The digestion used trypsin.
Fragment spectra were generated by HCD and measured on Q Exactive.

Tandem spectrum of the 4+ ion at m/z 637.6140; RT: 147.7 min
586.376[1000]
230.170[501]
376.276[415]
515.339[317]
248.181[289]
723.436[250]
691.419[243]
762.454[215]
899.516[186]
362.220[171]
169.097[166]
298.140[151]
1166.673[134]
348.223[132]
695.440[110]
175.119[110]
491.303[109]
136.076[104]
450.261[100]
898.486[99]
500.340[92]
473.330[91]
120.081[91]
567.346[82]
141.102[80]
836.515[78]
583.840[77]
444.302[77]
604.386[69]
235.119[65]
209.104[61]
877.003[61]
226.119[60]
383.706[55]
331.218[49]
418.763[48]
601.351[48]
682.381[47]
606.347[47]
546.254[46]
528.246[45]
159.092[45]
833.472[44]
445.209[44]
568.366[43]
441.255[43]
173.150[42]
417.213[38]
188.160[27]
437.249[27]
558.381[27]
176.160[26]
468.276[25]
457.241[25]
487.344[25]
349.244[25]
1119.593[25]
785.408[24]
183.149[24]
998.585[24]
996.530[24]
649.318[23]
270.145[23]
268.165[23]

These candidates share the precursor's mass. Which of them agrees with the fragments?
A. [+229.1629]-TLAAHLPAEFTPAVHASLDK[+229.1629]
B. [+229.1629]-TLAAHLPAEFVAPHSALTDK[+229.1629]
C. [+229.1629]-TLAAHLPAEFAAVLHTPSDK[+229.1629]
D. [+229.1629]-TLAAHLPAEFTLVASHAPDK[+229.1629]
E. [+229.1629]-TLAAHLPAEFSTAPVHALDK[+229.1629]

A = [+229.1629]-TLAAHLPAEFTPAVHASLDK[+229.1629]. How many b and y ions match? 18 for A, 10 for B, 10 for C, 12 for D and 11 for E.

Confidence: 99%
Assigned peaks: 376.28 is y1 +K[+229.1629], 491.30 is y2 +D, 604.39 is y3 +L, 691.42 is y4 +S, 762.45 is y5 +A, 899.52 is y6 +H, 450.26 is y6^2, 998.59 is y7 +V, 1166.67 is y9 +PA, 583.84 is y9^2, 331.22 is b1 +[+229.1629]-T, 444.30 is b2 +L, 515.34 is b3 +A, 586.38 is b4 +A, 723.44 is b5 +H, 362.22 is b5^2, 836.52 is b6 +L, 418.76 is b6^2, 441.26 is y6-H2O^2, 568.37 is b4-H2O, 682.38 is b11-H2O^2, 487.34 is a3, 558.38 is a4, 695.44 is a5, 141.10 is int(PA-CO), 169.10 is int(PA), 209.10 is int(AH), 268.17 is int(PAV), 270.15 is int(TPA), 298.14 is int(PAE), 417.21 is int(FTPA), 445.21 is int(PAEF), 546.25 is int(PAEFT), 120.08 is imm(F), 230.17 is intact tag